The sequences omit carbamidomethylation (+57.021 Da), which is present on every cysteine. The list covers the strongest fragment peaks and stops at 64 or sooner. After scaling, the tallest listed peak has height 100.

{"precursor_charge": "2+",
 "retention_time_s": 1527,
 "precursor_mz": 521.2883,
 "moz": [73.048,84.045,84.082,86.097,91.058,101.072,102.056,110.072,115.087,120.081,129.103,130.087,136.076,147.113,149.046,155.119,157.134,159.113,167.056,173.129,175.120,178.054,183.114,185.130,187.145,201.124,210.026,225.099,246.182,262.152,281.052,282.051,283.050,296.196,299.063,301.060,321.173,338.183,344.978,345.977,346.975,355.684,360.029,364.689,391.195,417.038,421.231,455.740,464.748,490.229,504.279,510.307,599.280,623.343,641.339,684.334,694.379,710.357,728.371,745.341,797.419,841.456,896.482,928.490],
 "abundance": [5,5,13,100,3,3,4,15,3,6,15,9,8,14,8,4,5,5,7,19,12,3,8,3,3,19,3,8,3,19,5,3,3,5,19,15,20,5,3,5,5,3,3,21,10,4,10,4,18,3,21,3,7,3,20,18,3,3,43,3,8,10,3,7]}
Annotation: 84.045 -> E-H2O immonium | 86.097 -> L/I immonium | 102.056 -> E immonium | 110.072 -> H immonium | 173.129 -> a2 | 175.120 -> y1 | 183.114 -> b2-H2O | 201.124 -> b2 | 225.099 -> internal SH | 262.152 -> y2 | 296.196 -> b3-H2O | 321.173 -> y5++ | 338.183 -> internal ISH | 355.684 -> y6-H2O++ | 364.689 -> y6++ | 391.195 -> y3 | 421.231 -> y7++ | 455.740 -> y8-H2O++ | 464.748 -> y8++ | 504.279 -> y4 | 641.339 -> y5 | 710.357 -> y6-H2O | 728.371 -> y6 | 841.456 -> y7 | 928.490 -> y8
Possible peptides:
1) LSISHIESR [almost certain, 99%]
Molecular formula: C44H76N14O15 | Calculated mass: 1040.5615 Da | Precursor error: +0.6 ppm | Matched intensity: 63% | Protein match: Uncharacterized protein (FUG_LOCUS426021, A0A4E9EE73) | Order not shown by the fragments: none

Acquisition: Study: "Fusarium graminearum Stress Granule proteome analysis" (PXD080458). In terms of species, the sample is from Fusarium graminearum. Conditions of this sample: extract: stress granule-enriched fraction. Protease for the digest: trypsin. Acquisition instrument: Q Exactive.